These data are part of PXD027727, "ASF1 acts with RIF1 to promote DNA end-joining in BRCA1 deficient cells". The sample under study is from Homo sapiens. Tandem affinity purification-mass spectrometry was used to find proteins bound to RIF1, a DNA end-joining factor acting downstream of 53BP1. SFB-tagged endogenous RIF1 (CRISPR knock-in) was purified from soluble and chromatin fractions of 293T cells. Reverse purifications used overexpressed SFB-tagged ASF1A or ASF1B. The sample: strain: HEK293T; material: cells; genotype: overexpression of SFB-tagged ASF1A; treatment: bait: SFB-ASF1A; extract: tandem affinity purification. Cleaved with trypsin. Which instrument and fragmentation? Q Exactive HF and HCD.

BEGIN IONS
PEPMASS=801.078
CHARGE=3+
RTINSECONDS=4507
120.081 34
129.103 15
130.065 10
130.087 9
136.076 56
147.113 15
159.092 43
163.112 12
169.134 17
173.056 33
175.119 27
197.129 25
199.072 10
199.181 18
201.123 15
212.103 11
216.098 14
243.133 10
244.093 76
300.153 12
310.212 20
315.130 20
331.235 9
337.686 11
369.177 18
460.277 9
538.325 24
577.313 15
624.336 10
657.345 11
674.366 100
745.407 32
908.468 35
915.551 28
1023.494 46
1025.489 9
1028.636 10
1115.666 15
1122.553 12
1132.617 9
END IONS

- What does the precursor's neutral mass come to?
  Result 2400.212 Da; calc: (m/z − 1.00728) × 3.

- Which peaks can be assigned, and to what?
  136.076 -> Imm-Y, 169.134 -> internal-PV-CO, 173.056 -> b2, 175.119 -> y1, 197.129 -> internal-PV, 201.123 -> internal-SL, 216.098 -> a3, 244.093 -> b3, 310.212 -> internal-PVL, 315.130 -> b4, 337.686 -> y6 2+, 538.325 -> internal-PVLLD, 577.313 -> y5, 624.336 -> b7, 657.345 -> y6-NH3, 674.366 -> y6, 745.407 -> y7, 908.468 -> y8, 1023.494 -> y9, 1122.553 -> y10

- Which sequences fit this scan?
  N(+0.98)GAAPVLLDLANEVDYAPSLMAR (prob. 0.95)

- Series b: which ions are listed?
  b2, b3, b4 and b7.

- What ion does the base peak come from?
  Assignment for m/z 674.366: y6, i.e. the last 6 residues (PSLMAR), charge 1+.

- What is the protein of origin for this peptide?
  CDAN1-interacting nuclease 1 (CDIN1, Q9Y2V0), residues 79 to 101.